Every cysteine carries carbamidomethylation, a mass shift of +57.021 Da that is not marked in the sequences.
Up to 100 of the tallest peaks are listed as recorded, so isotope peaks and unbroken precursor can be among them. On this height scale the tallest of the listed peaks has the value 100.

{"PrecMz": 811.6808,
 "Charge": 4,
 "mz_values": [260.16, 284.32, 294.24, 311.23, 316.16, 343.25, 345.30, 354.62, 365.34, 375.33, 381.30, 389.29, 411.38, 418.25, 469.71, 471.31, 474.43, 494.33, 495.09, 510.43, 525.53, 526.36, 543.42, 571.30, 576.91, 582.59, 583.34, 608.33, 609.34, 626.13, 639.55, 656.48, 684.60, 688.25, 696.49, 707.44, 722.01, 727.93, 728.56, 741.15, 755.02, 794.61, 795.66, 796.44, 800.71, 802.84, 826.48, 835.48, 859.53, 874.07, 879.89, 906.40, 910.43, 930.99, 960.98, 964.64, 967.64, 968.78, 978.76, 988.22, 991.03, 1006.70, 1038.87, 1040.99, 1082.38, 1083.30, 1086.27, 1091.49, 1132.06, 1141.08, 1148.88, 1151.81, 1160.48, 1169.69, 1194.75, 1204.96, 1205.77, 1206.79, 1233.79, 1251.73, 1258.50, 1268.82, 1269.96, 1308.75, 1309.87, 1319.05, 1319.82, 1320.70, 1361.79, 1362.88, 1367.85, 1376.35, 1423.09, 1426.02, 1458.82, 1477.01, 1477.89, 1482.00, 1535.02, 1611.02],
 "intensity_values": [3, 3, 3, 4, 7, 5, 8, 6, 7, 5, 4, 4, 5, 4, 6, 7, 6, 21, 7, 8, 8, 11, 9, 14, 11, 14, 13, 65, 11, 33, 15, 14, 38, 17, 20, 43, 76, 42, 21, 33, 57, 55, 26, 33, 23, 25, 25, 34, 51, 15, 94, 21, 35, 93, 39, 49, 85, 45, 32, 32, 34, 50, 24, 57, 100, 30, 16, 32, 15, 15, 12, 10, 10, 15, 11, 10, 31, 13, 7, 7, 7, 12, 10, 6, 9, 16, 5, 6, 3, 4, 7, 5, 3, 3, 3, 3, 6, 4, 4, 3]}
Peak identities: 294.24 [y2] | 365.34 [y3] | 418.25 [y7(2+)] | 494.33 [y4] | 525.53 [b6] | 608.33 [y5] | 609.34 [y5 isotope] | 707.44 [y6] | 741.15 [b15(2+)] | 796.44 [b16-H2O(2+)] | 826.48 [b9] | 835.48 [y7] | 964.64 [y8] | 991.03 [b19(2+)] | 1040.99 [b20(2+)] | 1082.38 [b21-H2O(2+)] | 1091.49 [b21(2+)] | 1141.08 [b22(2+)] | 1151.81 [b12-H2O] | 1169.69 [b12] | 1268.82 [b13] | 1269.96 [b13 isotope] | 1309.87 [b25-H2O(2+)] | 1319.05 [b25(2+)] | 1361.79 [y12-NH3] | 1367.85 [b14]
Putative IDs:
1) VPVATGSLTELTVVLEKQDVTVEQVNEAM(+15.99)K - near certain
PTMs: oxidation on M29
Elemental formula: C140H239N35O50S
Precursor mass error: -0.5 ppm
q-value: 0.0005
Precursor neutral mass: 3242.694 Da
Residues whose order the peaks leave open: V1-G6, S7-T9, E10-T12, E16-D19, M29-K30

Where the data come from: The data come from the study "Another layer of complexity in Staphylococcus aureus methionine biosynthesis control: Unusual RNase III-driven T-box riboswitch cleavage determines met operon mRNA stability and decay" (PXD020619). The sample material stems from Staphylococcus aureus subsp. aureus str. Newman. The peptides result from digestion with trypsin. The fragment scans are low resolution (about ±0.5 m/z).